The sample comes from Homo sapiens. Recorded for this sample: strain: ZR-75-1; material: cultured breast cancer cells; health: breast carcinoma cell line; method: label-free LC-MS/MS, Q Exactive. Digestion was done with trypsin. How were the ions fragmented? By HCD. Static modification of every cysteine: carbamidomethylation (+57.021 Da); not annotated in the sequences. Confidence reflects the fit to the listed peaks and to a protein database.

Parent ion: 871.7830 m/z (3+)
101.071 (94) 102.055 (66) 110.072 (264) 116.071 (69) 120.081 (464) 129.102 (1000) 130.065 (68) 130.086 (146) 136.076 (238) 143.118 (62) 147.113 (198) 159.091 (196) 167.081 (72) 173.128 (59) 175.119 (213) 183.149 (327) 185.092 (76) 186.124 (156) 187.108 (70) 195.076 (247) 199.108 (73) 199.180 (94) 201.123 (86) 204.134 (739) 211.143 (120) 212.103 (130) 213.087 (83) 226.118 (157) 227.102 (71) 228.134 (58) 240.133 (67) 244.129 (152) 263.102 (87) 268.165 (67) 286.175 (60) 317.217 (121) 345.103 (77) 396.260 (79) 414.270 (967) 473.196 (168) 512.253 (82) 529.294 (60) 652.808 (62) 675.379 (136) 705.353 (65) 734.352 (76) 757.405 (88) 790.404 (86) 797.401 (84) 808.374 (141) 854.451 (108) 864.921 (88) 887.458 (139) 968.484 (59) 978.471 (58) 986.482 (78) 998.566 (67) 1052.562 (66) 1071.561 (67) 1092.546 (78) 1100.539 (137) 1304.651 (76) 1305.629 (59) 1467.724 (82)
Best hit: KDNDFIYHDRVPDLKDLDPIGK
Probability: 0.99
Chemical formula: C117H181N31O37
Mass error: +1.4 ppm
Intensity explained: 68%
Bond coverage: 12 of 21
Protein match: Programmed cell death 6-interacting protein (PDCD6IP, Q8WUM4)
Residues: 313-334
Organism: Homo sapiens
Neutral mass: 2612.327 Da
Fragment matches:
101.071 (94)(?) 102.055 (66)(?) 110.072 (264)(imm. H) 116.071 (69)(?) 120.081 (464)(imm. F) 129.102 (1000)(y1-H2O) 130.065 (68)(?) 130.086 (146)(y1-NH3) 136.076 (238)(imm. Y) 143.118 (62)(?) 147.113 (198)(y1) 159.091 (196)(?) 167.081 (72)(?) 173.128 (59)(?) 175.119 (213)(?) 183.149 (327)(int PI-CO) 185.092 (76)(int PD-CO) 186.124 (156)(y2-H2O) 187.108 (70)(y2-NH3) 195.076 (247)(?) 199.108 (73)(?) 199.180 (94)(?) 201.123 (86)(?) 204.134 (739)(y2) 211.143 (120)(int PI) 212.103 (130)(?) 213.087 (83)(int PD) 226.118 (157)(b2-H2O) 227.102 (71)(b2-NH3) 228.134 (58)(?) 240.133 (67)(?) 244.129 (152)(b2) 263.102 (87)(int DF) 268.165 (67)(int PIG) 286.175 (60)(?) 317.217 (121)(y3) 345.103 (77)(int DND) 396.260 (79)(y4-H2O) 414.270 (967)(y4) 473.196 (168)(b4) 512.253 (82)(?) 529.294 (60)(y5) 652.808 (62)(b10++) 675.379 (136)(?) 705.353 (65)(?) 734.352 (76)(?) 757.405 (88)(y7) 790.404 (86)(?) 797.401 (84)(?) 808.374 (141)(b13++) 854.451 (108)(?) 864.921 (88)(b14++) 887.458 (139)(?) 968.484 (59)(?) 978.471 (58)(?) 986.482 (78)(b16++) 998.566 (67)(?) 1052.562 (66)(?) 1071.561 (67)(?) 1092.546 (78)(?) 1100.539 (137)(b18++) 1304.651 (76)(?) 1305.629 (59)(?) 1467.724 (82)(?)